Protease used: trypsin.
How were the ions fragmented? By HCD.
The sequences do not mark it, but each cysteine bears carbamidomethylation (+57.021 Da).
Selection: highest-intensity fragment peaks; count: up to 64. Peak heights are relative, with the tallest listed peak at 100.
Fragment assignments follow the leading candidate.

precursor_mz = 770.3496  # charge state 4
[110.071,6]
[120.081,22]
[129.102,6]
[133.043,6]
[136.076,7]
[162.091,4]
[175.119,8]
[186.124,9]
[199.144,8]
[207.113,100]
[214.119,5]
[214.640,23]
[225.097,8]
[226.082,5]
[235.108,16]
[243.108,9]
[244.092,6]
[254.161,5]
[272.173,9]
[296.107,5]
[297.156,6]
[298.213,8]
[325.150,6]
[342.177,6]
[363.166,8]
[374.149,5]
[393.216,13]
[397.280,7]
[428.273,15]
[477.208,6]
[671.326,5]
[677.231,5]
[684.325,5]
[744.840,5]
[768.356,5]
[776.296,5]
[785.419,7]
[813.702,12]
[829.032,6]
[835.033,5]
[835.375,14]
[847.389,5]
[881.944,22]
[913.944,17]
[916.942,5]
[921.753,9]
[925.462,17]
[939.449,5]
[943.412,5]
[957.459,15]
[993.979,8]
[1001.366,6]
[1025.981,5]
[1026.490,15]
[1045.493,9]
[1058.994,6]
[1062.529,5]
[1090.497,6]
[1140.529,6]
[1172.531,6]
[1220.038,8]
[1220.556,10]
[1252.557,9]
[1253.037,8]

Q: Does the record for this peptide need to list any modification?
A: Yes (oxidation on M14).

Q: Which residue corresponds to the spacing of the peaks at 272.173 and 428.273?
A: Between the peaks lies a gap of 156.100, matching arginine (R), for which the residue mass is 156.101.

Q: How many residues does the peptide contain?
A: The peptide has 25 residues.

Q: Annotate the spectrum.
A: y1 at 175.119; y2 at 272.173; y3 at 428.273; y3++ at 214.640; y6 at 785.419; y6++ at 393.216; y11++ at 671.326; y12++ at 744.840; y15++ at 913.944; y16++ at 957.459; y17++ at 1025.981; y17+++ at 684.325; y18++ at 1090.497; y20+++ at 835.033; b2 at 235.108; b3 at 363.166; b4 at 477.208; y2-H2O at 254.161; y15-CH4SO++ at 881.944; y16-CH4SO++ at 925.462; a2 at 207.113; internal NV-CO at 186.124; internal NV at 214.119; internal HS at 225.097; internal QN at 243.108; internal QNV at 342.177; internal NVC at 374.149; immonium H at 110.071; immonium F at 120.081; immonium C(cam) at 133.043; immonium Y at 136.076

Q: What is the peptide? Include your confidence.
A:
1. SFQNVCYEHSPLQM(ox)NNVNDLEDRPR (prob. 99%)

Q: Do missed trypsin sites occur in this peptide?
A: It has none.